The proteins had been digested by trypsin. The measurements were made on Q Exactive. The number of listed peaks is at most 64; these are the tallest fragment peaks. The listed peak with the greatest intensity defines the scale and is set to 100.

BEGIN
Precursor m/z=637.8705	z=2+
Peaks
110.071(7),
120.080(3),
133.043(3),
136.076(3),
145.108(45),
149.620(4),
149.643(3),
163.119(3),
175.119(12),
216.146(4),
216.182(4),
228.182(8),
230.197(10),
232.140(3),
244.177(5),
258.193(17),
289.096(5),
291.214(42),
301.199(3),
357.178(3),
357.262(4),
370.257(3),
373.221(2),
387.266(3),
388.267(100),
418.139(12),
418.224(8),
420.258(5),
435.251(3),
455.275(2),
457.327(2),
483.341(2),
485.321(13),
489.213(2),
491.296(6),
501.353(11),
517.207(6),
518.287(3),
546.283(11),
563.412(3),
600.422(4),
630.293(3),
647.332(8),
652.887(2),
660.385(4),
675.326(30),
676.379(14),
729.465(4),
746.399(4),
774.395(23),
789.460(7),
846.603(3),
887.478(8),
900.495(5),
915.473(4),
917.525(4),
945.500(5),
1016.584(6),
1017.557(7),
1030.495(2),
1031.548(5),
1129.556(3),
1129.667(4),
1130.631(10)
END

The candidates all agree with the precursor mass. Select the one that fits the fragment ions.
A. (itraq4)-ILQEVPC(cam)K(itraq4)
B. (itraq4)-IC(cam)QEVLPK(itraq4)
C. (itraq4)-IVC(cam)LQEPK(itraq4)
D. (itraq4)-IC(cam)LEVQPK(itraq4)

(itraq4)-IC(cam)QEVLPK(itraq4), listed as B. Looking at matched b and y ions, we get 3 for A, 12 for B, 6 for C and 6 for D.

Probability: 0.99
Labelled peaks: imm C(cam) at 133.04 | intact tag at 145.11 | a1 at 230.20 | b1 at 258.19 | internal C(cam)Q at 289.10 | y1 at 291.21 | internal QEV at 357.18 | y2-H2O at 370.26 | y2 at 388.27 | internal C(cam)QE at 418.14 | b2 at 418.22 | y6-H2O(2+) at 420.26 | y3-H2O at 483.34 | y3 at 501.35 | internal C(cam)QEV at 517.21 | a3 at 518.29 | b3 at 546.28 | y4 at 600.42 | a4 at 647.33 | b4 at 675.33 | y5 at 729.47 | a5 at 746.40 | b5 at 774.40 | b6 at 887.48 | y7 at 1017.56